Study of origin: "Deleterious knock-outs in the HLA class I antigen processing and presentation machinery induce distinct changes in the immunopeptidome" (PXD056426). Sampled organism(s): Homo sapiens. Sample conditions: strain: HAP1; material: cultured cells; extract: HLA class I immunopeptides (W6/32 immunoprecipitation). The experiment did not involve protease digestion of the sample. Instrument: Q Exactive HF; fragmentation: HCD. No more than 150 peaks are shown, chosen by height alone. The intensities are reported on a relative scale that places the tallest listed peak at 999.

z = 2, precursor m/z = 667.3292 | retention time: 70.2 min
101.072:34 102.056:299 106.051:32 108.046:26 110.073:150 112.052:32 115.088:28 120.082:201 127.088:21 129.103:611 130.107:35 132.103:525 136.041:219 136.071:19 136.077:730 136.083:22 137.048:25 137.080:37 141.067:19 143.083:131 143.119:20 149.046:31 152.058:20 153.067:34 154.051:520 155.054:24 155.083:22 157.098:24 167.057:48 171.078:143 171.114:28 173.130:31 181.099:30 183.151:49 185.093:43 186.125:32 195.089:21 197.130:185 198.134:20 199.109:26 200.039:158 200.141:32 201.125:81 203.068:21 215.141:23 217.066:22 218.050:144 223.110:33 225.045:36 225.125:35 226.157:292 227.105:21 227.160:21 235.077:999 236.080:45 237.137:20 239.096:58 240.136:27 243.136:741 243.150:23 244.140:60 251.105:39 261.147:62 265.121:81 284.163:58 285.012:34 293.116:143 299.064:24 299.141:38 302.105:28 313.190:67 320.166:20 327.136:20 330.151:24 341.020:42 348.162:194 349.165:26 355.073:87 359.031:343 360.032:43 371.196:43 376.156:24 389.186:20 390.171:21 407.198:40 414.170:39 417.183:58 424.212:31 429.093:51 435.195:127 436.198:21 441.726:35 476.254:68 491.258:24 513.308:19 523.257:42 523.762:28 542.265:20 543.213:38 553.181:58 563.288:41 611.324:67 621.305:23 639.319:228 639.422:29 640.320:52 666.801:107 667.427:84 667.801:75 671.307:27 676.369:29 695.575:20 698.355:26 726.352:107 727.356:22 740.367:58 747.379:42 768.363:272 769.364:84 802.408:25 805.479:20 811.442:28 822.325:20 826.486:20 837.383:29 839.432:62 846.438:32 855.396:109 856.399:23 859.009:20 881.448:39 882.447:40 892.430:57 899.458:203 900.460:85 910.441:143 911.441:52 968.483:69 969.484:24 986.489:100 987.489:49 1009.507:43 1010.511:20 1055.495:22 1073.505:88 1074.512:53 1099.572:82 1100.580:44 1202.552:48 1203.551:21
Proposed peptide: SM[Oxidation]LSPKSYYEL
Certainty: 0.99
Modifications: oxidation on M2; Chemical formula: C60H92N12O20S; Calculated monoisotopic mass: 1332.6272 Da; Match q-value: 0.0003; Taxon: Homo sapiens
Peak annotations: E immonium (102.056), y1 (132.103), Y immonium (136.077), Y immonium isotope (137.080), int. SP-CO (157.098), b2-CH4SO (171.078), int. LS-CO (173.130), int. SP (185.093), int. LS (201.125), b2-H2O (217.066), int. SY-CO (223.110), int. PK (226.157), int. PK isotope (227.160), b2 (235.077), b2 isotope (236.080), y2-H2O (243.136), y2-H2O isotope (244.140), int. SY (251.105), y2 (261.147), int. YE-CO (265.121), b3-CH4SO (284.163), int. YE (293.116), int. YY-CO (299.141), int. SPK (313.190), a3 (320.166), int. YY (327.136), b3-H2O (330.151), b3 (348.162), b3 isotope (349.165), b4-CH4SO (371.196), a4 (407.198), int. SYY (414.170), b4-H2O (417.183), y3 (424.212), b4 (435.195), b4 isotope (436.198), int. PKSY (476.254), int. KSYY (542.265), int. SYYE (543.213), int. PKSYY (639.319), int. PKSYY isotope (640.320), b7 (747.379), int. PKSYYE (768.363), int. PKSYYE isotope (769.364), y6 (802.408), b8-CH4SO (846.438), y7-H2O (881.448), a8 (882.447), b8-H2O (892.430), y7 (899.458), y7 isotope (900.460), b8 (910.441), b8 isotope (911.441), y8-H2O (968.483), y8-H2O isotope (969.484), y8 (986.489), y8 isotope (987.489), b9-CH4SO (1009.507), b9-CH4SO isotope (1010.511), b9-H2O (1055.495), b9 (1073.505), b9 isotope (1074.512), y9 (1099.572), y9 isotope (1100.580), b10 (1202.552), b10 isotope (1203.551)